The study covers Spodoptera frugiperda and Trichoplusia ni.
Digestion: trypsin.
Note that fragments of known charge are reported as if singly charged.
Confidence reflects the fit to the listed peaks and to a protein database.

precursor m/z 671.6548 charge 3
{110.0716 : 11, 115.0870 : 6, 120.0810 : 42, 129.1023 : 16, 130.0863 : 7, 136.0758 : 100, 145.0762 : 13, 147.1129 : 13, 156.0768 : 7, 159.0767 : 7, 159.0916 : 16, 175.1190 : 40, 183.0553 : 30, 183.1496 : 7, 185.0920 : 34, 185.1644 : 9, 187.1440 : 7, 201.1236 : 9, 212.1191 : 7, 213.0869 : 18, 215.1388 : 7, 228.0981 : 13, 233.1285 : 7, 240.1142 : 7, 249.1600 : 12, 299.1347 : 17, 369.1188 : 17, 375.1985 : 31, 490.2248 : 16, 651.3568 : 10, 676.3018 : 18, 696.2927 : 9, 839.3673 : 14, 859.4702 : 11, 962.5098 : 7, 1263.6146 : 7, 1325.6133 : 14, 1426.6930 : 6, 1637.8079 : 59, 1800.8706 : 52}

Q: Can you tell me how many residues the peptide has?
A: Its length is 16 residues.

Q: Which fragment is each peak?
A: y1 +R = 175.1190; y3 +AE = 375.1985; y4 +D = 490.2248; y5 +W = 676.3018; y6 +Y = 839.3673; y10 = 1325.6133; y13 +GVR = 1637.8079; y14 +Y = 1800.8706; b2 +DP = 213.0869; a2 = 185.0920; F immonium = 120.0810; Y immonium = 136.0758; W immonium = 159.0916

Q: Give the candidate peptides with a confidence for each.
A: DPYGVRPLFEYWDAER (99%)